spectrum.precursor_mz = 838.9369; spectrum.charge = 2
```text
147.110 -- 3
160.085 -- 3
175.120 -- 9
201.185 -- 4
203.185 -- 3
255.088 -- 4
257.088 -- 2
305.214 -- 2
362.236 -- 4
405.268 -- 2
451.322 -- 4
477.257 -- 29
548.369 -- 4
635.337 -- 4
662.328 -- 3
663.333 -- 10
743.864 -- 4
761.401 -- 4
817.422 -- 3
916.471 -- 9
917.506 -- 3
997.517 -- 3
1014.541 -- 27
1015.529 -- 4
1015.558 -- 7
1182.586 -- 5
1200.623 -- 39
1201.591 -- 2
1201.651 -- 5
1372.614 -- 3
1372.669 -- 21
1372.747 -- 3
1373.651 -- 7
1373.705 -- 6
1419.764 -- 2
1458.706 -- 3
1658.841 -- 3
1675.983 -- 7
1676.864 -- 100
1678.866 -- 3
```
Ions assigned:
  175.120 y1 +R
  662.328 y5
  761.401 y6 +V
  917.506 y8 +GV
  1014.541 y9 +P
  1200.623 y10 +W
  362.236 b1 +[+304.2054]-G
  477.257 b2 +D
  663.333 b3 +W
  817.422 b5 +PG
  916.471 b6 +V
  1015.558 b7 +V
  1373.705 b10 +LNM
  997.517 y9-NH3
  1182.586 y10-H2O
  635.337 a3
  305.214 tag ion
Best match: [+304.2054]-GDWPGVVLNMER [high, 99%]
Error: -4.0 ppm | Cleavages seen: 9 of 11 | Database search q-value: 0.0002 | Organism: Mus musculus | Precursor neutral mass: 1675.859 Da | Residues whose order the peaks leave open: L8-M10

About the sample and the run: Origin (species): Mus musculus. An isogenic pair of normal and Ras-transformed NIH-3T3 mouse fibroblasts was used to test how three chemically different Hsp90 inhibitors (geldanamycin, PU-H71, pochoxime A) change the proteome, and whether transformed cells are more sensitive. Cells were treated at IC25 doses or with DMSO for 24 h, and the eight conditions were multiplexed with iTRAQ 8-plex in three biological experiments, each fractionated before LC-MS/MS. Experimental condition: material: cultured fibroblast cells; time: 24 h treatment; medium: DMEM with 10% fetal bovine serum; mixed in run: normal NIH-3T3 and Ras-transformed NIH-3T3 cells treated with vehicle (DMSO), geldanamycin, PU-H71 or pochoxime A. The peptides come from proteins digested with trypsin. Note that the instrument was TripleTOF 5600.